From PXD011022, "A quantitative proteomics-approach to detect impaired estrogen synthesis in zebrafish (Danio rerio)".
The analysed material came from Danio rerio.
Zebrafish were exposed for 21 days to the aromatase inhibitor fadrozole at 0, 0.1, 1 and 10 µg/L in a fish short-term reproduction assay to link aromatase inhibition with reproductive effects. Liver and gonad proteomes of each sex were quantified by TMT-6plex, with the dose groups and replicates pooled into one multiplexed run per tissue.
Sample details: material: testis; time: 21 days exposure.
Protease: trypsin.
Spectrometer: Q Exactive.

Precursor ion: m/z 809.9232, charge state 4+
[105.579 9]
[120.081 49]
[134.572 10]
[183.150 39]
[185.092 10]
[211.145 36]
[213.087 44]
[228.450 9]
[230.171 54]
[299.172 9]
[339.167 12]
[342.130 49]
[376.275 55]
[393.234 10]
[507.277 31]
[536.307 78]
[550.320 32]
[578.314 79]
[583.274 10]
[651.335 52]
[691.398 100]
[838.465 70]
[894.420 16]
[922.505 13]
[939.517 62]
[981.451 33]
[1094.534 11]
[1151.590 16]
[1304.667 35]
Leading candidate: [TMT6plex]-YNALFTPDELQQVALPLLSNEDC[Carbamidomethyl]K[TMT6plex]
Reliability: 99%
Chemical formula: C139[13C]8H232N32[15N]2O45S
Theoretical neutral mass: 3235.6841 Da
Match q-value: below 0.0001
Residues whose order the peaks leave open: P7-D8, E9-L15, P16-L17, N20-E21
Explained peaks: 120.081 (immonium F), 183.150 (int. LP-CO), 185.092 (int. PD-CO), 211.145 (int. LP), 213.087 (int. PD), 230.171 (tag ion), 299.172 (int. NAL), 342.130 (int. PDE), 376.275 (y1), 393.234 (b1), 507.277 (b2), 536.307 (y2), 550.320 (a3), 578.314 (b3), 583.274 (int. PDELQ), 651.335 (y3), 691.398 (b4), 838.465 (b5), 894.420 (y5), 939.517 (b6), 981.451 (y6), 1094.534 (y7), 1151.590 (b8), 1304.667 (y9)